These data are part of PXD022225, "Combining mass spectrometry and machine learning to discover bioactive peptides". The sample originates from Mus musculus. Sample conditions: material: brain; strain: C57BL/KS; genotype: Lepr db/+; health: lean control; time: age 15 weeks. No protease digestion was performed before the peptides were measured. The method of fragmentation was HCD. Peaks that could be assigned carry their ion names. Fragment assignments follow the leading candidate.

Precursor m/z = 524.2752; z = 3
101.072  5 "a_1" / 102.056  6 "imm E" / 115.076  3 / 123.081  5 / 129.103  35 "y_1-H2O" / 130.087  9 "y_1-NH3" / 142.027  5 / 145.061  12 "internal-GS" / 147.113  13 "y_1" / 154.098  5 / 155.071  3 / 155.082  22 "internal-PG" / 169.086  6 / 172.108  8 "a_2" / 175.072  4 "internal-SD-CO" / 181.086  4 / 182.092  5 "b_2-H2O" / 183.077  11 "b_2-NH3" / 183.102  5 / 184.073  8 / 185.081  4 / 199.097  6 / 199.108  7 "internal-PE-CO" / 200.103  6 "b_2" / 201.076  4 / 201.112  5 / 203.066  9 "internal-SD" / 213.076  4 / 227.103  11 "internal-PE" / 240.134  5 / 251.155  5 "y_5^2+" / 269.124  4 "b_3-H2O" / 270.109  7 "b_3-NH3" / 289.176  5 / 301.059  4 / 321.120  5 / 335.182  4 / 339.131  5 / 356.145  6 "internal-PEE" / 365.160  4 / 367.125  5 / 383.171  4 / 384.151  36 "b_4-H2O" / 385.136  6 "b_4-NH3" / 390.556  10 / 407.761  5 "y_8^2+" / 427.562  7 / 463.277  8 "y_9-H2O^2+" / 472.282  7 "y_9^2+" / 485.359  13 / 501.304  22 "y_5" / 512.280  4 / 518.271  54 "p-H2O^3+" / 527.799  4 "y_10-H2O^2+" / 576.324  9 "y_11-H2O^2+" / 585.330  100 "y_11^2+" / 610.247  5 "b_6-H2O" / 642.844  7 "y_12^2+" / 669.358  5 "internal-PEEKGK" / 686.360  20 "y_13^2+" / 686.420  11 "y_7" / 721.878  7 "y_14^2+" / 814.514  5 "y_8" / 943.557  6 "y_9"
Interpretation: QASDPEEKGKPGSIK
Match confidence: 99%
Other possibilities: -
PTMs: none
Elemental formula: C66H111N19O25
Precursor mass error: +2.5 ppm
Backbone bonds with an ion: 9 of 14
Source protein: Purkinje cell protein 4-like protein 1 (Pcp4l1, Q6W8Q3)
Location: 14-28
Protein's organism: Mus musculus
Order not shown by the fragments: P5-E6, G9-K10, P11-I14